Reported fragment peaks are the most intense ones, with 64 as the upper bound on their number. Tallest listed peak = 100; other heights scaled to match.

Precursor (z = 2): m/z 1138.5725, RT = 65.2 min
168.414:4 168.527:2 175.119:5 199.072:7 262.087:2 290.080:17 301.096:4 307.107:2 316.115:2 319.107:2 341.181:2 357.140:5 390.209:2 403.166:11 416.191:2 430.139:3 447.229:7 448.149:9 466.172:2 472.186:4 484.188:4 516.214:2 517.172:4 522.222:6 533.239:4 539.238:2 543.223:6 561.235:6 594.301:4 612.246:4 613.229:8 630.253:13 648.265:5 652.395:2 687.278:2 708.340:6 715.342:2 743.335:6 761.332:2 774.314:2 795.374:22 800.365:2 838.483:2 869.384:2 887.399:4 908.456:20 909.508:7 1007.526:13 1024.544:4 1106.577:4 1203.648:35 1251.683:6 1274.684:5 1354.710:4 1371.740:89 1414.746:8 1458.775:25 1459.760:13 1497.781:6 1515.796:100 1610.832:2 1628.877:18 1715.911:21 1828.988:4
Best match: GTC[+57.0215]ELSIGSPAPVVISNFGSQR
Confidence: 99%
Lower-ranked matches: n/a
Monoisotopic mass: 2275.1267 Da
Precursor error: +1.7 ppm
Explained intensity: 80%
Source protein: GH20802p (Dmel\CG2233, Q9W3L4)
Position in protein: 23-44
Measured neutral mass: 2275.130 Da
Residues the ladder does not order: G1-C3, P12-V13, S20-Q21
Ions assigned: 175.119 is y1, 390.209 is y3, 447.229 is y4, 594.301 is y5, 708.340 is y6, 795.374 is y7, 908.456 is y8, 1007.526 is y9, 1203.648 is y11, 1274.684 is y12, 1371.740 is y13, 1458.775 is y14, 1515.796 is y15, 1628.877 is y16, 1715.911 is y17, 1828.988 is y18, 319.107 is b3, 448.149 is b4, 561.235 is b5, 648.265 is b6, 1354.710 is y13-NH3, 1497.781 is y15-H2O, 301.096 is b3-H2O, 430.139 is b4-H2O, 543.223 is b5-H2O, 630.253 is b6-H2O, 743.335 is b7-H2O, 800.365 is b8-H2O, 887.399 is b9-H2O, 533.239 is a5, 262.087 is internal TC[+57.0215], 290.080 is internal C[+57.0215]E, 403.166 is internal C[+57.0215]EL
Probable second peptide in the scan: AEDMSNLTYLNDASVLHNLR/2 at m/z 1138.56, with 316.115 is b3, 838.483 is y7, 1251.683 is y11, 1414.746 is y12

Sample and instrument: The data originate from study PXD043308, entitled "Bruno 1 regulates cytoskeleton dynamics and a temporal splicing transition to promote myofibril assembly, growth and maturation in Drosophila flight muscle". Organism: Drosophila melanogaster. Experimental condition: material: flight muscle. The digest was prepared with trypsin. Acquired on Q Exactive HF with HCD.